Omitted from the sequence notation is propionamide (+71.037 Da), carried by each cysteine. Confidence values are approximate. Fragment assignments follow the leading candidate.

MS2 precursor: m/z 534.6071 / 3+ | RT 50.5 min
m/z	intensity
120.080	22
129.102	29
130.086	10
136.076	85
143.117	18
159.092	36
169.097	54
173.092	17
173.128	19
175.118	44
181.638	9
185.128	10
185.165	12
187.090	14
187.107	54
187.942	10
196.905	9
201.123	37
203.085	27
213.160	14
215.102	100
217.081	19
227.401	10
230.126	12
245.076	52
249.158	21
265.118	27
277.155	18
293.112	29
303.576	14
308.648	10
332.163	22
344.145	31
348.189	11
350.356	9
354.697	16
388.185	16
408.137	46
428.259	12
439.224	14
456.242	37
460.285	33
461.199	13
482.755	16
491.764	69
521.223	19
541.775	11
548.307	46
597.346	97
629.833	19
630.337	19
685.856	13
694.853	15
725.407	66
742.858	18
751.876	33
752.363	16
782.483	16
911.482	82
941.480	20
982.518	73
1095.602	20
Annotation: 175.118 (y1 +R), 460.285 (y4 +TAL), 597.346 (y5 +H), 725.407 (y6 +Q), 911.482 (y7 +W), 456.242 (y7(2+)), 982.518 (y8 +A), 491.764 (y8(2+)), 1095.602 (y9 +L), 548.307 (y9(2+)), 629.833 (y10(2+) +Y), 751.876 (y12(2+) +DE), 215.102 (b2 +VD), 344.145 (b3 +E), 482.755 (y8-H2O(2+)), 187.107 (a2), 173.092 (internal TA), 185.128 (internal LA), 217.081 (internal DE-CO), 245.076 (internal DE), 249.158 (internal YL-CO), 265.118 (internal EY-CO), 277.155 (internal YL), 293.112 (internal EY), 348.189 (internal YLA), 408.137 (internal DEY), 521.223 (internal DEYL), 136.076 (Imm-Y), 159.092 (Imm-W), 630.337 (y10(2+) 13C)
Call: VDEYLAWQHTALR, probability 0.99
Modifications: none
Theoretical neutral mass: 1600.7998 Da
Precursor error: -0.2 ppm
Bonds covered: 10 of 12
Observed mass: 1600.799 Da
Residues the ladder does not order: T10-L12

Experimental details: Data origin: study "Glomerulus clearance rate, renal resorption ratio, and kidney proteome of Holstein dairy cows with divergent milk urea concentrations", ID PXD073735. Species of origin: Bos taurus. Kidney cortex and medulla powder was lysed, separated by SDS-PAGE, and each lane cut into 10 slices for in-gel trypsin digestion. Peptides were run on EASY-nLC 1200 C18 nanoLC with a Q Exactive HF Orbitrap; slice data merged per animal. The sample: strain: German Holstein; material: kidney cortex and medulla; medium: total mixed ration, 15% crude protein. Digestion: trypsin. Run on Q Exactive HF.